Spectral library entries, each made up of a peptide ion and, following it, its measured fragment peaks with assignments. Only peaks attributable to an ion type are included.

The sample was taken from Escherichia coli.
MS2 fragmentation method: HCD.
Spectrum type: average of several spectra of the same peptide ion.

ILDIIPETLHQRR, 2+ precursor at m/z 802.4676
(631.875 999) [y10²⁺]
(1019.544 414) [y8-NH3]
(1036.569 369) [y8]
(455.289 349) [b4]
(518.791 337) [y8²⁺]
(793.965 284) [parent-NH3²⁺]
(427.295 184) [a4]
(793.473 150) [parent-H2O²⁺]
(689.389 137) [y11²⁺]
(1429.827 111) [b12]
(227.177 107) [b2]
(405.741 103) [y6²⁺]
Assignment confidence: confident